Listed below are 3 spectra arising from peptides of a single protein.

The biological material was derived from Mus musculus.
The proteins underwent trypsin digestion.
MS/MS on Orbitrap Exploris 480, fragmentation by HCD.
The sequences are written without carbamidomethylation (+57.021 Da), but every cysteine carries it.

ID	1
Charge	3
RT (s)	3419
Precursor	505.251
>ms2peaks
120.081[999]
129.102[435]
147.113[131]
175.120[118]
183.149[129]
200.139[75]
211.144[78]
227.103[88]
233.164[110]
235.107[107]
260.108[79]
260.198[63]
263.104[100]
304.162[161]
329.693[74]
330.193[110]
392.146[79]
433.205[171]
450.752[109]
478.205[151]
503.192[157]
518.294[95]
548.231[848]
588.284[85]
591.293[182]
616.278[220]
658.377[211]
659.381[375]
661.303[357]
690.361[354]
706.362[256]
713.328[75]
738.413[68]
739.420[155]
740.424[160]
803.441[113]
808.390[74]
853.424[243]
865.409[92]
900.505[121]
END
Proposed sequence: KFIEMGFIDEER
Match confidence: 0.99
Close rivals: n/a
Explained peaks: y1 = 175.120, y2 = 304.162, y3 = 433.205, y4 = 548.231, y5 = 661.303, y6 = 808.390, y7 = 865.409, b4 = 518.294, b6 = 706.362, b7 = 853.424, F immonium = 120.081

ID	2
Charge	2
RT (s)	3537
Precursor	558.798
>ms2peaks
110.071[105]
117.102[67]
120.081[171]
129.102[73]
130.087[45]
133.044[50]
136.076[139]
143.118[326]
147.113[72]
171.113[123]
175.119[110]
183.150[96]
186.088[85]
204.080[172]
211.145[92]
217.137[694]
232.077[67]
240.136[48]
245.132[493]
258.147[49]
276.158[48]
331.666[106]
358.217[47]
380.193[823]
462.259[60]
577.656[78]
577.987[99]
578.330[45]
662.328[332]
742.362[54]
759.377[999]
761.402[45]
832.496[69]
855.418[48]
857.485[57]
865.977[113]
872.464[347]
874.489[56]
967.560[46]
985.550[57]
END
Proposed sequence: MILPPQFDR
Match confidence: 0.99
Close rivals: n/a
Explained peaks: y1 = 175.119, y5 = 662.328, y5++ = 331.666, y6 = 759.377, y6++ = 380.193, y7 = 872.464, y8 = 985.550, b2 = 245.132, b3 = 358.217, a2 = 217.137, int(LP-CO) = 183.150, int(LP) = 211.145, F immonium = 120.081

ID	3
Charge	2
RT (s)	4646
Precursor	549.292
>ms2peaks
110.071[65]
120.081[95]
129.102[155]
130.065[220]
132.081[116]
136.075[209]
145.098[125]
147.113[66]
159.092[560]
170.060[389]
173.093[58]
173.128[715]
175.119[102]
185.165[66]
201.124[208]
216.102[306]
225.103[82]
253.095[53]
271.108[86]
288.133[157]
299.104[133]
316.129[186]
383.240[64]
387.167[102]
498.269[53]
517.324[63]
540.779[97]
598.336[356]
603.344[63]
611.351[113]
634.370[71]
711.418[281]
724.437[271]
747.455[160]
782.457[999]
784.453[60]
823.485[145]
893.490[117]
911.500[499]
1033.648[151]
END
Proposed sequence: WEAIYIFR
Match confidence: 0.99
Close rivals: n/a
Explained peaks: y1 = 175.119, y4 = 598.336, y5 = 711.418, y6 = 782.457, y7 = 911.500, b2 = 316.129, b3 = 387.167, y7-H2O = 893.490, a2 = 288.133, p-NH3++ = 540.779, F immonium = 120.081, Y immonium = 136.075, W immonium = 159.092

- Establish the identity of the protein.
  Prolyl endopeptidase FAP (Fap, P97321).

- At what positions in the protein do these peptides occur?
  WEAIYIFR (395-402), MILPPQFDR (522-530), KFIEMGFIDEER (606-617).

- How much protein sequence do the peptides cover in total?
  Coverage by residue: 29 of 761 (4%).